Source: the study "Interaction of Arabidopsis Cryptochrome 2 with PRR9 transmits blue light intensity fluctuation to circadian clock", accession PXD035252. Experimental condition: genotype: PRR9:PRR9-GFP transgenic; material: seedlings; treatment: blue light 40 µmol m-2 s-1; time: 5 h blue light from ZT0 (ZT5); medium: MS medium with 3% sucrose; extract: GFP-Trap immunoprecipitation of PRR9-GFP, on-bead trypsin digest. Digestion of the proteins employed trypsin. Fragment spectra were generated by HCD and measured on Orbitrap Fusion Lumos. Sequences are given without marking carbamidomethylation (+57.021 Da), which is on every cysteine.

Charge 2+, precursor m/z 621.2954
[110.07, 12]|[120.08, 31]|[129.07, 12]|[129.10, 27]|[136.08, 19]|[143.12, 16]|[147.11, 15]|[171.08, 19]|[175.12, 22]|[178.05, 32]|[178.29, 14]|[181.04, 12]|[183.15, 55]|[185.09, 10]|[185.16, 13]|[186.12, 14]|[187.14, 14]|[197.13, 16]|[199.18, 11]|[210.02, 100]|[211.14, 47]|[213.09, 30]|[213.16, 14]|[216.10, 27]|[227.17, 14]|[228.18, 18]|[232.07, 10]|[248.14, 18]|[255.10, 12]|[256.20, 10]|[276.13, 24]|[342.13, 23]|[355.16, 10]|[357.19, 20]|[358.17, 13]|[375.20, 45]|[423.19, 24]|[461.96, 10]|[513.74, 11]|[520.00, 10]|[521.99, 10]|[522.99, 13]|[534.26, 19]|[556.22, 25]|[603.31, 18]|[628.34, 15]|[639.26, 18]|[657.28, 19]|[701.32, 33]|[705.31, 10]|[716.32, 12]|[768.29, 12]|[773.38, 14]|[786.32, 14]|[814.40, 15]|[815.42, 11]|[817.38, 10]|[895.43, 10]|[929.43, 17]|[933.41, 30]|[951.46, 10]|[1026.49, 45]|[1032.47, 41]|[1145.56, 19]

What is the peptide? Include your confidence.
1. TNPDIYFTDR | 98%

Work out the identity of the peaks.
{"175.12": "y1+", "701.32": "y5+", "814.40": "y6+", "929.43": "y7+", "1026.49": "y8+", "513.74": "y8++", "216.10": "b2+", "120.08": "imm. F", "136.08": "imm. Y"}

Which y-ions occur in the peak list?
y1, y5, y6, y7 and y8.